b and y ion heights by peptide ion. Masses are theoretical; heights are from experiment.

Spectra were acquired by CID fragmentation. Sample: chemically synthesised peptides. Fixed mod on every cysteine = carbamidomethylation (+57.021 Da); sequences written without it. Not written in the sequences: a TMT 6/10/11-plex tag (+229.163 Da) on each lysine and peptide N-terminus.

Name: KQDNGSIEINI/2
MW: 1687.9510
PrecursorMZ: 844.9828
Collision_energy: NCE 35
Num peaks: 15
501.2926 2 b5²⁺
544.8087 10 b6²⁺
587.4281 8 b1
601.3555 10 y5
665.8720 68 b8²⁺
715.4867 2 b2
722.4140 52 b9²⁺
779.4355 100 b10²⁺
830.5136 13 b3
944.5566 2 b4
1001.5780 1 b5
1088.6100 3 b6
1201.6941 4 b7
1330.7367 5 b8
1443.8208 2 b9

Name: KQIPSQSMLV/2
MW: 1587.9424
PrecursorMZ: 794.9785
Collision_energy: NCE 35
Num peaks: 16
506.8314 5 b5²⁺
570.8607 18 b6²⁺
577.3014 1 y5
587.4281 5 b1
614.3767 62 b7²⁺
664.3334 2 y6
679.8970 98 b8²⁺
715.4867 12 b2
736.4390 100 b9²⁺
761.3862 12 y7
828.5707 29 b3
874.4703 1 y8
1012.6555 3 b5
1140.7141 3 b6
1227.7461 2 b7
1358.7866 1 b8

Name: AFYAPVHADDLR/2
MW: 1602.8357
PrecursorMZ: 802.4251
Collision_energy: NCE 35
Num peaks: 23
288.2030 80 y2
301.2073 27 b1
403.2299 20 y3
448.2757 27 b2
543.8004 13 b8²⁺
589.2940 20 y5
601.3138 7 b9²⁺
611.3391 53 b3
658.8273 40 b10²⁺
682.3762 73 b4
715.3693 20 b11²⁺
726.3529 13 y6
779.4290 27 b5
878.4974 33 b6
922.4741 67 y8
993.5112 40 y9
1015.5563 20 b7
1086.5934 13 b8
1156.5746 27 y10
1201.6204 33 b9
1303.6429 27 y11
1316.6472 100 b10
1429.7313 13 b11